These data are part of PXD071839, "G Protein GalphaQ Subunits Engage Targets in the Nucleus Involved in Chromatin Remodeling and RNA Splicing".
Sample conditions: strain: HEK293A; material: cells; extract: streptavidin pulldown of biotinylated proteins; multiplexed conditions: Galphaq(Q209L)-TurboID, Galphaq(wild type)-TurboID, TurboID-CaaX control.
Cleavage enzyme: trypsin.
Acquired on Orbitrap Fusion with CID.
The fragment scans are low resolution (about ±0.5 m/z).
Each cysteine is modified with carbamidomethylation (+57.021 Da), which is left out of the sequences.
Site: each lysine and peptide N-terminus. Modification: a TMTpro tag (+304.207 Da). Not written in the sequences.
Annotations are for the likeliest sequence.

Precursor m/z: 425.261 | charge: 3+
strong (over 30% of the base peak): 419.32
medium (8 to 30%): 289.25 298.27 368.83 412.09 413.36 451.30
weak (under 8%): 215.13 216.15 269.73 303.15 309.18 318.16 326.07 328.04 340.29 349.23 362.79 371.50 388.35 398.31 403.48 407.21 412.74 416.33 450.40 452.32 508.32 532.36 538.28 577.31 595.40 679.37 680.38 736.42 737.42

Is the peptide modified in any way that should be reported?
None.

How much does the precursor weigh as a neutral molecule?
1272.761 Da; that is (m/z − 1.00728) times 3.

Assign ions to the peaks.
y1: 451.30
y2: 538.28
y2^2: 269.73
y3^2: 298.27
b3: 532.36
b4: 679.37
b4^2: 340.29
b5: 736.42
b5^2: 368.83
b6^2: 412.09
y3-H2O: 577.31
y4-H2O^2: 362.79
prec-H2O^3: 419.32
y1 13C: 452.32
b4 13C: 680.38
b5 13C: 737.42

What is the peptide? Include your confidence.
LGGFGSK
Certainty: fairly high, 95%

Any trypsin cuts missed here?
Missed cleavages: none.

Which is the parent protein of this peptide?
Chromodomain-helicase-DNA-binding protein 4 (CHD4, Q14839), residues 298 to 304.